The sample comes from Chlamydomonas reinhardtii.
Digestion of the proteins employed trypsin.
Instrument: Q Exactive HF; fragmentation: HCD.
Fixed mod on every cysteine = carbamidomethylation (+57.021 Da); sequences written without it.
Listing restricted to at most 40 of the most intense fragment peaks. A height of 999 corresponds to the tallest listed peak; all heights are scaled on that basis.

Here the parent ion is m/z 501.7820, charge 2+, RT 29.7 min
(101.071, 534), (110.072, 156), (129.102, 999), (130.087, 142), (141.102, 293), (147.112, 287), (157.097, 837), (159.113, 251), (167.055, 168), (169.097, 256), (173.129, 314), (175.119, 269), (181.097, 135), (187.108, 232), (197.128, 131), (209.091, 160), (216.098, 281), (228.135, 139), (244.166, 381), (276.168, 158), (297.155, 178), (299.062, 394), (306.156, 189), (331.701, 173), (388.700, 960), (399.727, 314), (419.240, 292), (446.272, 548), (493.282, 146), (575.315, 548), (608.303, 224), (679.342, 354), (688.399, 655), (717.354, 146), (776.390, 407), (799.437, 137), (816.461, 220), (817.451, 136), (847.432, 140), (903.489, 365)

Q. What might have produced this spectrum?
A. VSQLEGLTR
Assignment confidence: 99%

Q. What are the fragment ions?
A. 101.07 (imm Q), 159.11 (a(2)), 169.10 (b(2)-18), 175.12 (y(1)), 187.11 (b(2)), 276.17 (y(2)), 297.16 (b(3)-18), 399.73 (y(7)-18^2+), 446.27 (y(4)), 575.32 (y(5)), 688.40 (y(6)), 799.44 (y(7)-17), 816.46 (y(7)), 903.49 (y(8))

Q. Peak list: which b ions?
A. b2.

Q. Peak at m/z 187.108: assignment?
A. The peak at m/z 187.108 is the ion b(2), which here means the first 2 residues (VS), charge 1+.

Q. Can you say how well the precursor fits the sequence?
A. Computed m/z 501.7826, giving -1.1 ppm error.

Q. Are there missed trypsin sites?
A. No missed sites.